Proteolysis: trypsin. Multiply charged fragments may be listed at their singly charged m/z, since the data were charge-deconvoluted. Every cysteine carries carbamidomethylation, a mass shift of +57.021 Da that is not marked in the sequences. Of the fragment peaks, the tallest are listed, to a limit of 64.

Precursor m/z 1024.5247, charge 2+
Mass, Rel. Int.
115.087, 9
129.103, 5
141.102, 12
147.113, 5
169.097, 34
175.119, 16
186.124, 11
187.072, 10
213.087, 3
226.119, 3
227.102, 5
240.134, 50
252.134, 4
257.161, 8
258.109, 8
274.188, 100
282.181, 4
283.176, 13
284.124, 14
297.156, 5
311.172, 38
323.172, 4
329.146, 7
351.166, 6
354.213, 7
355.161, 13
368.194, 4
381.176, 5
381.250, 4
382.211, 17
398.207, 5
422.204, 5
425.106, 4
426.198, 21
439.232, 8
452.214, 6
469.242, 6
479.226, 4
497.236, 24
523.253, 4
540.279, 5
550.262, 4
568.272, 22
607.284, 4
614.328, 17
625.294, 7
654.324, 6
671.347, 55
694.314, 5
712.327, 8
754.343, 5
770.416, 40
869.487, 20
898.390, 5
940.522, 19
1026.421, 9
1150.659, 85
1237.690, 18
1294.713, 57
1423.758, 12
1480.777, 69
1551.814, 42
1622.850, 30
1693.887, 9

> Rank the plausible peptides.
GEPAAAAGEGSPLAVVGPAGDVR
Est. probability: 99%

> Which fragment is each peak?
{"141.102": "int PA-CO", "169.097": "int PA", "175.119": "y1", "187.072": "b2", "226.119": "int GPA", "227.102": "int EP", "240.134": "int PAA", "257.161": "y2-NH3", "258.109": "int AGE", "274.188": "y2", "282.181": "int PLA", "284.124": "b3", "311.172": "int PAAA", "329.146": "int AAGE", "355.161": "b4", "381.250": "int PLAV", "382.211": "int PAAAA", "398.207": "a5", "426.198": "b5", "439.232": "int PAAAAG", "469.242": "a6", "479.226": "b6-H2O", "497.236": "b6", "540.279": "a7", "550.262": "b7-H2O", "568.272": "b7", "607.284": "b8-H2O", "614.328": "y6", "625.294": "b8", "654.324": "y7-NH3", "671.347": "y7", "754.343": "b9", "770.416": "y8", "869.487": "y9", "898.390": "b11", "940.522": "y10", "1150.659": "y12", "1237.690": "y13", "1294.713": "y14", "1423.758": "y15", "1480.777": "y16", "1551.814": "y17", "1622.850": "y18", "1693.887": "y19"}